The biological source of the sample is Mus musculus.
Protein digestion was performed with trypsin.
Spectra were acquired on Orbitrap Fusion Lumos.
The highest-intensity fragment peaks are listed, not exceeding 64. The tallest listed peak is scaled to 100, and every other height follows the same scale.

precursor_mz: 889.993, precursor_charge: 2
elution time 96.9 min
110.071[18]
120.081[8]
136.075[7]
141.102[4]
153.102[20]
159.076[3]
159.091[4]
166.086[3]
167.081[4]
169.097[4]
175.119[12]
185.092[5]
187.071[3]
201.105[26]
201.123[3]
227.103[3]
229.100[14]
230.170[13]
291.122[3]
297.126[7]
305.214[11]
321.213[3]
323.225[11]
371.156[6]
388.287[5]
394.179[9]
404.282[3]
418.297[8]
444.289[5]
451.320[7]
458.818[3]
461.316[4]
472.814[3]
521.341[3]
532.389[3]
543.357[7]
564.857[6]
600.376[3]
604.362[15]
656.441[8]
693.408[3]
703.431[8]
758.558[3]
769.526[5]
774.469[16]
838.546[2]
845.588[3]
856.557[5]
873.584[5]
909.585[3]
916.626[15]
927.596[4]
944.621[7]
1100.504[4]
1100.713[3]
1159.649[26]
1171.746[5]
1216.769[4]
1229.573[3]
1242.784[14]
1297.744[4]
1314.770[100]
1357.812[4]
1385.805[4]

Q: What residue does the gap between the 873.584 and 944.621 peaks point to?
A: The separation is 71.037, consistent with alanine (A) at residue mass 71.037.

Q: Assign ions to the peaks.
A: 166.086 y1 | 297.126 y2 | 394.179 y3 | 461.316 b1 | 873.584 b5 | 944.621 b6 | 521.341 b7 2+ | 564.857 b8 2+ | 600.376 b9 2+ | 1314.770 b10 | 1385.805 b11 | 693.408 b11 2+ | 543.357 b2-NH3 | 656.441 b3-NH3 | 769.526 b4-NH3 | 856.557 b5-NH3 | 927.596 b6-NH3 | 1297.744 b10-NH3 | 532.389 a2 | 845.588 a5 | 916.626 a6 | 1357.812 a11 | 371.156 int(PSAD) | 120.081 imm(F) | 305.214 intact tag

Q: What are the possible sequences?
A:
1) [+304.2071]-RVIISAPSADAPMF - 0.99

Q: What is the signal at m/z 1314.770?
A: The m/z 1314.770 peak is b10, meaning the first 10 residues (RVIISAPSAD), charge 1+.

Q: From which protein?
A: Glyceraldehyde-3-phosphate dehydrogenase (Gapdh, P16858), residues 116 to 129; the same sequence is also encoded elsewhere (other genes: 4).

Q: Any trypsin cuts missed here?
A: n = 1; after R1.